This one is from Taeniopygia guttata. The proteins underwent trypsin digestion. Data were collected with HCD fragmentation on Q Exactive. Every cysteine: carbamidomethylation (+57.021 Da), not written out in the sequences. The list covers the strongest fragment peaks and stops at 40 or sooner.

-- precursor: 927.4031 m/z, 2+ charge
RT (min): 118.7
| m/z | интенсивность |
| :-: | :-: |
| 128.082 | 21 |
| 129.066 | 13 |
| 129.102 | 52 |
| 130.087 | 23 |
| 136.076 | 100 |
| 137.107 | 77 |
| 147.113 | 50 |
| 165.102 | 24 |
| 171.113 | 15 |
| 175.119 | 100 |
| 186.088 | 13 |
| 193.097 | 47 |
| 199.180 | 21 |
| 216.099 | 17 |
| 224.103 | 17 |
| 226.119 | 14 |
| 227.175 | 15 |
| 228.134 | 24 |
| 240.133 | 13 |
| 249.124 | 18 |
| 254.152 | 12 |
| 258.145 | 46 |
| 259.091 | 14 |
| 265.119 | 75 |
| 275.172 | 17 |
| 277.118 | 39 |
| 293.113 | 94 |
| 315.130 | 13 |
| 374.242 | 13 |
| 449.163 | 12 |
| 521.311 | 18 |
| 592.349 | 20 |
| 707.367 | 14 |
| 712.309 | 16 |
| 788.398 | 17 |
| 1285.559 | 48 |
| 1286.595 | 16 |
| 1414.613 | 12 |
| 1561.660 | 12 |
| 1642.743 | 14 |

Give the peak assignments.
147.11: y_1; 275.17: y_2; 374.24: y_3; 521.31: y_4; 592.35: y_5; 707.37: y_6; 1285.56: y_11; 1414.61: y_12; 1561.66: y_13; 293.11: b_2; 129.10: y_1-H2O; 130.09: y_1-NH3; 258.15: y_2-NH3; 265.12: a_2; 228.13: internal VQ; 249.12: internal EF-CO; 277.12: internal EF; 449.16: internal FEGD; 136.08: imm Y

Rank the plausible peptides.
YEFEGDENYDAFVQK, 0.90

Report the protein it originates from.
Fatty acid binding protein 6 (FABP6, H0YPK0), residues 7 to 21.